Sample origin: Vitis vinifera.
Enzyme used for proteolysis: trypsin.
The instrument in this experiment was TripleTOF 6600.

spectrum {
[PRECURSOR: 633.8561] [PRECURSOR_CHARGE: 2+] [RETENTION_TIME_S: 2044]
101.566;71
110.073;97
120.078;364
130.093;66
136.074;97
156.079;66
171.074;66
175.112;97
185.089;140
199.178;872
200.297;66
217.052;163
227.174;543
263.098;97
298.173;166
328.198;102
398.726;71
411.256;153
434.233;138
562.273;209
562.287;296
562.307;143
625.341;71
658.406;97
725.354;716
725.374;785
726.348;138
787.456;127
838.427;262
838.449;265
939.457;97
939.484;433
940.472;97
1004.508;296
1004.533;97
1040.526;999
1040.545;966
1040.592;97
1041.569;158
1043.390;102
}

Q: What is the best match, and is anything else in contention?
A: LITTLYQTTGR 0.99

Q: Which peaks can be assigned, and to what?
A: 1040.55 y9; 199.18 a2; 725.35 y6; 227.17 b2; 939.48 y8; 562.29 y5; 838.45 y7; 411.26 b4-H2O; 434.23 y4; 726.35 y6 M+1; 136.07 Imm-Y; 175.11 y1; 940.47 y8 M+1; 625.34 parent-NH3++

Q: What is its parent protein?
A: Fasciclin-like arabinogalactan protein 4 (FLA4_0, A0A438G132), residues 114 to 124 (other genes whose proteins hold it: 3).

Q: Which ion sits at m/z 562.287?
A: It is y5 at m/z 562.287: the last 5 residues (QTTGR), charge 1+.

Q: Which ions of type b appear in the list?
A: b2.

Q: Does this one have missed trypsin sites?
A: Count: 0.